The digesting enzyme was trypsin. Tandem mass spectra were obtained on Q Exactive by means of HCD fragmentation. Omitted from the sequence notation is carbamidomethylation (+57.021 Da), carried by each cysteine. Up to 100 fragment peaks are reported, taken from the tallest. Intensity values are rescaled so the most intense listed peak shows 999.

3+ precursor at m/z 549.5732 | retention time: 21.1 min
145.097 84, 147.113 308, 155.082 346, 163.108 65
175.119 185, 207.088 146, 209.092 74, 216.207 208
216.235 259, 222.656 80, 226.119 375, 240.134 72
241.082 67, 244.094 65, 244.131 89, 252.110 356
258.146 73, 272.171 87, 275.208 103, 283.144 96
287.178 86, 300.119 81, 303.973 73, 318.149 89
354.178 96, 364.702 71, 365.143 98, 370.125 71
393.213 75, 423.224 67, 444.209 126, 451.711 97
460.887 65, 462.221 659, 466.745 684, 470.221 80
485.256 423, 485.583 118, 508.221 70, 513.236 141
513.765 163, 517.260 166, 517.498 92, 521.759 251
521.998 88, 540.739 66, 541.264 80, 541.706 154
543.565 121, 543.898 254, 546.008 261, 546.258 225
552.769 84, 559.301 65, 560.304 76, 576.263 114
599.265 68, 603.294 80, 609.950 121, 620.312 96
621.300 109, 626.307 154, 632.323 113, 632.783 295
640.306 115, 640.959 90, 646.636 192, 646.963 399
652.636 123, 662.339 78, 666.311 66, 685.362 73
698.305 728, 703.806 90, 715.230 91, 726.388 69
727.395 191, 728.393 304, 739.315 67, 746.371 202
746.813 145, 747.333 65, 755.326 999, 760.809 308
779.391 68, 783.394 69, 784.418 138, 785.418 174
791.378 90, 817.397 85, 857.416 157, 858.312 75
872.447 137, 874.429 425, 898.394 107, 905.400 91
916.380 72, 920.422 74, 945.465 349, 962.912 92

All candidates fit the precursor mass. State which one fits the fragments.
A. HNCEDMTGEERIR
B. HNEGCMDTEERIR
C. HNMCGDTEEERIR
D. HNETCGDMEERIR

Answer: C
Matched ions (b and y): 6 for A, 6 for B, 10 for C and 6 for D.

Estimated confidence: firm
Annotation: y1 175.12, y3++ 222.66, b2 252.11, y4++ 287.18, b3-H2O 365.14, y7++ 466.75, precursor-H2O+++ 543.57, precursor-NH3+++ 543.90, y9++ 552.77, y10++ 632.78, y5-NH3 685.36, y11++ 698.31, b6 715.23, y12-NH3++ 746.81, y12++ 755.33